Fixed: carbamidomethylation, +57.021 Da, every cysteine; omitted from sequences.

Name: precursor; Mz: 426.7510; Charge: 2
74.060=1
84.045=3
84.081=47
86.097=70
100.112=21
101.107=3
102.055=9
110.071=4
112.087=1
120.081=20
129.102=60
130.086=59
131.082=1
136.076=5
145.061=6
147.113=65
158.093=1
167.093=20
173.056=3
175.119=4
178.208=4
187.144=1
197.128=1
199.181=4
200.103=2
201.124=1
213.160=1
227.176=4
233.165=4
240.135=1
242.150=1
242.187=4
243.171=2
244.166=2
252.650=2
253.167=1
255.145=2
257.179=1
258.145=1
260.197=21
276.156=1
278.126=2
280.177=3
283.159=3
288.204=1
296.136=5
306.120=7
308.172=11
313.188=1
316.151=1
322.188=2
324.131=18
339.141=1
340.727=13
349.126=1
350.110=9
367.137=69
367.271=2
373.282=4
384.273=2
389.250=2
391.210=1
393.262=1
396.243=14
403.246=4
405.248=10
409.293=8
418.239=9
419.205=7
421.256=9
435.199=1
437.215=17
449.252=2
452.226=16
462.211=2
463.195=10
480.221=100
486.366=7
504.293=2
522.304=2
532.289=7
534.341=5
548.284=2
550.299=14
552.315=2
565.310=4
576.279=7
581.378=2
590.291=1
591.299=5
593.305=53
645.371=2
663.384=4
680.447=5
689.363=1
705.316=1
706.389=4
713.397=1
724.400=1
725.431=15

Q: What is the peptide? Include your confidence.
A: {"KALS[Phospho]IIK": 0.90}

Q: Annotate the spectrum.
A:
  480.221 b4
  86.097 L/I immonium
  147.113 y1
  129.102 y1-18
  130.086 y1-17
  593.305 b5
  84.081 K-17 immonium
  260.197 y2
  452.226 a4
  463.195 b4-17
  418.239 precursor-17^2+
  576.279 b5-17
  706.389 b6
  227.176 int. II
  565.310 a5
  373.282 y3
  242.187 y2-18
  199.181 int. II-28
  101.107 a1
  462.211 b4-18
  243.171 y2-17
  689.363 b6-17
  724.400 y6

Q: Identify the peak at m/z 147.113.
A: The annotation at m/z 147.113 is y1, which stands for the last residue (K), charge 1+.

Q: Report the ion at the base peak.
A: m/z 480.221 is b4: the first 4 residues (KALS), charge 1+.